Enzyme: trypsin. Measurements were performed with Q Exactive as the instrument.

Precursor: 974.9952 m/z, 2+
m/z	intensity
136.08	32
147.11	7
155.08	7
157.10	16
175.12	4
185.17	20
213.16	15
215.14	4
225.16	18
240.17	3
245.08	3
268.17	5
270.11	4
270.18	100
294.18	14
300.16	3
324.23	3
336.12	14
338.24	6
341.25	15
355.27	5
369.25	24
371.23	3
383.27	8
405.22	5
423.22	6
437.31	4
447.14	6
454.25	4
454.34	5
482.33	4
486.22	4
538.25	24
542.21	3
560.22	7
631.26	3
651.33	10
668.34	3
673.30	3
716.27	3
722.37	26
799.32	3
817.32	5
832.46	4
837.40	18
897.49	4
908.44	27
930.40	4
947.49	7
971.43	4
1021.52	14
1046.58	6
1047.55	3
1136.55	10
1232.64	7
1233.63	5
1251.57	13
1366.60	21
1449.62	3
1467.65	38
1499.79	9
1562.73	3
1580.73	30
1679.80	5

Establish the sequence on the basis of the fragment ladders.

For the precursor at m/z 974.9952 in charge state 2+, the neutral mass is 1947.976 Da.

y series from the C-terminal end, starting value H2O + H+ (19.018):
y1 147.11: +128.09 = K
y2 294.18: +147.07 = F
y3 423.22: +129.04 = E
y4 538.25: +115.03 = D
y5 651.33: +113.08 = L/I
y6 722.37: +71.04 = A
y7 837.40: +115.03 = D
y8 908.44: +71.04 = A
y9 1021.52: +113.08 = L/I
y10 1136.55: +115.03 = D
y11 1251.57: +115.02 = D
y12 1366.60: +115.03 = D
y13 1467.65: +101.05 = T
y14 1580.73: +113.08 = L/I
y15 1679.80: +99.07 = V
Remainder from the last y ion to MH+: 269.18 = possibly L/I + R (order not shown)

b series, read from the N-terminus, starting from a proton (1.007):
b? 157.10: +156.09 = possibly R, or G + V (order not shown)
b? 270.18: +113.08 = L/I
b? 369.25: +99.07 = V
b? 482.33: +113.08 = L/I

The steps fix [156.09]LVLTDDDLADALDEFK, where a mass stands for residues that they leave open. Mass does not tell L from I, so L stands for either.

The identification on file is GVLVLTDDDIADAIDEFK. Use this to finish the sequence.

The gap of 156.09 is GV, calculated 156.090.
Peptide mass: 1947.968 Da (calculated).

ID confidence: almost certain, 99%
Fragment matches: 270.18 [b3], 1467.65 [y13], 1580.73 [y14], 908.44 [y8], 722.37 [y6], 369.25 [b4], 538.25 [y4], 1366.60 [y12], 185.17 [internal VL-CO], 837.40 [y7], 157.10 [b2], 213.16 [internal VL], 341.25 [a4], 294.18 [y2], 1021.52 [y9], 1251.57 [y11], 1136.55 [y10], 651.33 [y5], 147.11 [y1], 447.14 [internal TDDD], 423.22 [y3], 454.34 [a5], 405.22 [y3-H2O], 1679.80 [y15], 215.14 [internal LT], 482.33 [b5], 1562.73 [y14-H2O], 245.08 [internal DE], 300.16 [internal DIA]